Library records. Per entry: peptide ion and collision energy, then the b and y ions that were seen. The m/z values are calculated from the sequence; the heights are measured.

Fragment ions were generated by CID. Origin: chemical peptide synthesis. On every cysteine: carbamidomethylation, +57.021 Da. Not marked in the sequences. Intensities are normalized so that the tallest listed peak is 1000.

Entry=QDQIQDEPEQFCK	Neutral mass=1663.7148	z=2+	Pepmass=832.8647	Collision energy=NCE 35
Peak m/z  RelativeIntensity  assignment
244.093  25  b2
307.143  75  y2
372.151  75  b3
454.212  137  y3
469.208  38  y7++
485.235  75  b4
582.270  100  y4
613.294  50  b5
647.293  38  y10++
711.313  238  y5
728.321  100  b6
768.835  38  y12++
808.366  1000  y6
857.364  112  b7
937.408  325  y7
1052.435  450  y8
1083.459  38  b9
1180.494  387  y9
1211.517  62  b10
1293.578  88  y10
1358.586  50  b11
1421.637  25  y11
1518.617  25  b12

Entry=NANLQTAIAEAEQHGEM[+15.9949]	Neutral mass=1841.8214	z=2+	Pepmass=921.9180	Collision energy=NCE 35
Peak m/z  RelativeIntensity  assignment
300.130  30  b3
352.117  10  y3
413.214  90  b4
489.176  60  y4
541.273  50  b5
601.261  10  y11++
617.235  50  y5
642.321  50  b6
651.785  10  y12++
713.358  70  b7
715.814  20  y13++
746.277  230  y6
772.357  40  y14++
774.874  50  b15++
817.315  390  y7
826.442  170  b8
829.378  70  y15++
839.395  250  b16++
864.896  60  y16++
897.479  110  b9
946.357  350  y8
1017.394  1000  y9
1026.521  100  b10
1097.559  100  b11
1130.478  440  y10
1201.515  290  y11
1226.601  50  b12
1302.563  350  y12
1354.660  20  b13
1430.622  160  y13
1491.719  30  b14
1543.706  70  y14
1548.740  10  b15
1677.783  30  b16

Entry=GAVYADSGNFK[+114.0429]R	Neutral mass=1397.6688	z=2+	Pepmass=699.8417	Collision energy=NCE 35
Peak m/z  RelativeIntensity  assignment
228.134  100  b3
391.198  90  b4
411.714  20  y6++
417.257  300  y2
462.235  200  b5
469.228  70  y7++
504.746  100  y8++
564.325  220  y3
577.262  320  b6
586.278  1000  y9++
612.786  20  b11++
635.812  390  y10++
664.294  160  b7
671.331  120  y11++
678.368  220  y4
721.315  20  b8
735.390  450  y5
822.422  550  y6
835.358  60  b9
937.449  780  y7
982.427  70  b10
1008.486  600  y8
1171.549  170  y9
1224.564  120  b11
1270.617  90  y10

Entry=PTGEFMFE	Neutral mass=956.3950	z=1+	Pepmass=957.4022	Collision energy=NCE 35
Peak m/z  RelativeIntensity  assignment
295.129  30  y2
385.172  230  b4
426.169  40  y3
532.240  300  b5
573.238  60  y4
663.281  860  b6
702.280  30  y5
759.302  70  y6
810.349  1000  b7
860.349  60  y7

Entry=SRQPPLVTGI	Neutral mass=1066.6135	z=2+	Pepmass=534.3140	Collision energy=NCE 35
Peak m/z  RelativeIntensity  assignment
189.123  100  y2
244.140  60  b2
290.171  470  y3
372.199  140  b3
389.239  150  y4
389.732  30  b7++
440.256  430  b8++
469.252  570  b4
599.376  40  y6
679.389  210  b6
696.429  130  y7
778.457  1000  b7
824.488  60  y8
879.505  240  b8
936.526  60  b9

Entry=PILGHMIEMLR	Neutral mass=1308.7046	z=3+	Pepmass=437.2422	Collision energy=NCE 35
Peak m/z  RelativeIntensity  assignment
175.119  30  y1
211.144  100  b2
259.658  100  b5++
288.203  20  y2
324.228  30  b3
325.178  170  b6++
331.189  20  y5++
381.250  60  b4
396.709  60  y6++
419.243  180  y3
446.241  20  b8++
465.238  190  y7++
493.749  110  y8++
511.762  20  b9++
518.309  230  b5
548.286  390  y4
550.291  1000  y9++
606.833  240  y10++
649.349  70  b6
661.370  250  y5
792.411  100  y6

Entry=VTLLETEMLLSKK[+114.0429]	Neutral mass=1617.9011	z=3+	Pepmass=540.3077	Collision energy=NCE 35
Peak m/z  RelativeIntensity  assignment
201.123  160  b2
261.156  90  y1
295.187  60  y4++
314.207  30  b3
351.729  80  y5++
389.251  120  y2
417.249  60  y6++
427.292  60  b4
476.283  550  y3
481.771  30  y7++
532.294  60  y8++
556.334  40  b5
589.367  570  y4
596.816  150  y9++
653.358  340  y10++
657.382  60  b6
679.884  30  b12++
702.451  170  y5
709.900  1000  y11++
760.424  320  y12++
786.424  110  b7
833.491  40  y6
917.465  200  b8
1030.549  120  b9

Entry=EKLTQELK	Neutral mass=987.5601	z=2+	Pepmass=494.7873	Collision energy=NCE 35
Peak m/z  RelativeIntensity  assignment
260.197  428  y2
371.229  143  b3
430.266  286  y7++
618.346  571  y5
729.378  286  b6
731.430  1000  y6